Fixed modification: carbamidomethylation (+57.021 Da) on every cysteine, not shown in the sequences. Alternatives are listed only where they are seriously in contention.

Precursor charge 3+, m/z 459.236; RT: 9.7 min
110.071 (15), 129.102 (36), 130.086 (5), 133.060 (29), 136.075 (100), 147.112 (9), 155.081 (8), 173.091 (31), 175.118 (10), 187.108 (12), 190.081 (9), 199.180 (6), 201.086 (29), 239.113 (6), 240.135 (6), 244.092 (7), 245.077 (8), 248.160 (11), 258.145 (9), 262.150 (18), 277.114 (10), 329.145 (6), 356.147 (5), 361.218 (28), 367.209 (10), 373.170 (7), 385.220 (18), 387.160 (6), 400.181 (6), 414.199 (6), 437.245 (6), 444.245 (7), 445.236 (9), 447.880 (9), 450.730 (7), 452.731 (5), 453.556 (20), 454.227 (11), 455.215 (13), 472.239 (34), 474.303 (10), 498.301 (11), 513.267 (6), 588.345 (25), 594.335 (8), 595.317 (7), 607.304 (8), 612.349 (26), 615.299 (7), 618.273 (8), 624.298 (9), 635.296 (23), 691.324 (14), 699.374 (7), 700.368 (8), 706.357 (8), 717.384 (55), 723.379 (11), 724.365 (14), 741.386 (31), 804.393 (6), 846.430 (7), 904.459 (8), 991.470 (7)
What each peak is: y1 +K 147.112 | y2 +T 248.160 | y3 +H 385.220 | y4 +L 498.301 | y5 +N 612.349 | y6 +E 741.386 | y7 +Y 904.459 | y7++ 452.731 | y10++ +EDV 624.298 | b2 +KE 258.145 | b3 +D 373.170 | b4 +V 472.239 | b5 +Y 635.296 | b8 +ENL 991.470 | b10++ +HT 615.299 | y1-H2O 129.102 | y1-NH3 130.086 | y3-H2O 367.209 | y5-H2O 594.335 | y5-NH3 595.317 | y6-H2O 723.379 | y6-NH3 724.365 | b2-H2O 240.135 | b3-NH3 356.147 | b4-H2O 454.227 | b4-NH3 455.215 | b5-NH3 618.273 | a4 444.245 | a5 607.304 | precursor-NH3+++ 453.556 | internal HT 239.113 | internal EN 244.092 | internal ED 245.077 | immonium H 110.071 | immonium Y 136.075
Putative IDs: {"KEDVYENLHTK": "high"}
Mods: none
Monoisotopic mass: 1374.6779 Da
Explained intensity: 57%
Cleavages seen: 10 of 10
Source protein: Tyrosine-protein phosphatase non-receptor type 6 (PTPN6, P29350)
Neutral mass: 1374.686 Da

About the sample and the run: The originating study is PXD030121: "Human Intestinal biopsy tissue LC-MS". Source species: Homo sapiens. The sample: material: colon biopsy tissue; clinical group: severe ulcerative colitis; treatment: none (no infliximab history). enzyme=trypsin. Run on Orbitrap Exploris 480, fragmented with HCD.